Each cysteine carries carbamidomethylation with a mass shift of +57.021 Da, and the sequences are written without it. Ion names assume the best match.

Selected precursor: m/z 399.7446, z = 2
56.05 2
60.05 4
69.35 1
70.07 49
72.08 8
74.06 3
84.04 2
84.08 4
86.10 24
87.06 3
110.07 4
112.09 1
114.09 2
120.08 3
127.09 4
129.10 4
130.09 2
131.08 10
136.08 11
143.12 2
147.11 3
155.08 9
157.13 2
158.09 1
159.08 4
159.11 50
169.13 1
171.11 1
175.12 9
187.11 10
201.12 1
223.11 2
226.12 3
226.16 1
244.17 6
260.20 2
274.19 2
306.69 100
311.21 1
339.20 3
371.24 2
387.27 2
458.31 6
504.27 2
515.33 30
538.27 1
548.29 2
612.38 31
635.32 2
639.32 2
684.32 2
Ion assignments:
a1: 60.05
immonium P: 70.07
immonium V: 72.08
immonium L/I: 86.10
immonium R-NH3: 112.09
internal PG-CO: 127.09
internal PG: 155.08
y1-NH3: 158.09
a2: 159.11
y1: 175.12
b2: 187.11
internal PGA: 226.12
y2: 274.19
y6 2+: 306.69
internal PGAI: 339.20
y3: 387.27
y4: 458.31
y5: 515.33
y6: 612.38
Candidates:
  SVPGAIVR 0.99
PTMs: none | Molecular formula: C35H63N11O10 | Calculated monoisotopic mass: 797.4759 Da | Error: -1.6 ppm | Intensity explained: 79% | Backbone bonds with an ion: 6 of 7 | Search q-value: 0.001 | Residues the ladder does not order: S1-V2

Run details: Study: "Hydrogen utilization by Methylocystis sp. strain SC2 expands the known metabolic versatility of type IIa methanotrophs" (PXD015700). The sample analysed here came from Methylocystis hydrogenophila. The study tests whether the type IIa methanotroph Methylocystis sp. strain SC2 can use hydrogen together with methane to raise biomass and protein yield. Cultures were grown at different CH4/O2 ratios with or without added H2, and their proteomes were compared by label-free proteomics. Sample details: strain: SC2; material: cells. The proteins had been digested by trypsin. Spectra were acquired on Q Exactive.